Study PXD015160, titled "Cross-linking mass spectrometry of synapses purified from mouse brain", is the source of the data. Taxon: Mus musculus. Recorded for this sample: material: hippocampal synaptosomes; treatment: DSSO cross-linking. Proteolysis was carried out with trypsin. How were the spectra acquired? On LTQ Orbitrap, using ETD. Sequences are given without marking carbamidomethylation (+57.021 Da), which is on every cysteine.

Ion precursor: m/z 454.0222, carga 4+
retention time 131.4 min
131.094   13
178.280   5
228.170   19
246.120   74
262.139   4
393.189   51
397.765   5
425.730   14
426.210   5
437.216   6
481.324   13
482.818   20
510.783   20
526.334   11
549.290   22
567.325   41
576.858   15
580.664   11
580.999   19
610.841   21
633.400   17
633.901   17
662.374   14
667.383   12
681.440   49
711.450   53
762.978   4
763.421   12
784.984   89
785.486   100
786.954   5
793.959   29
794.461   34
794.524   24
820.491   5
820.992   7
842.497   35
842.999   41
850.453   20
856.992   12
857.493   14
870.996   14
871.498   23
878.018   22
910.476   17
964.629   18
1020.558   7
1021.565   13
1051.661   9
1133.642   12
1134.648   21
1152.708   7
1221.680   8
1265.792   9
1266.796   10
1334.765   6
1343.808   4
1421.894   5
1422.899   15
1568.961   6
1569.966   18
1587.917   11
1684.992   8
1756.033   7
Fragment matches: 785.486 is c14++ M+1; 784.984 is c14++; 246.120 is z2; 711.450 is c13++; 393.189 is z3; 681.440 is c6; 567.325 is z10++; 842.999 is c15++ M+1; 842.497 is c15++; 794.461 is z14++ M+1; 793.959 is z14++; 794.524 is c7; 549.290 is z4; 1134.648 is z10+H; 610.841 is z11++; 510.783 is z9++; 482.818 is c9++; 850.453 is z7; 228.170 is c2; 964.629 is c9; 633.901 is c12++ M+1; 633.400 is c12++; 576.858 is c11++; 662.374 is z5; 425.730 is z7++; 481.324 is c4; 1021.565 is z9+H; 131.094 is z1; 763.421 is z6; 667.383 is z12++; 1133.642 is z10; 526.334 is c10++; 1587.917 is z14+H; 1266.796 is c12 M+1; 1051.661 is c10; 1265.792 is c12; 1221.680 is z11+H; 1152.708 is c11; 1020.558 is z9; 1334.765 is z12+H; 1568.961 is c14; 397.765 is c7++; 1421.894 is c13; 262.139 is y2
Proposed peptides:
1. IPRPLSLIGSTLRFDK | high
Elemental formula: C83H141N23O22; Monoisotopic mass: 1812.0622 Da; Precursor mass error: -1.4 ppm; Share of listed intensity explained: 82%; Source protein: Dedicator of cytokinesis protein 10 (Dock10, Q8BZN6); Organism: Mus musculus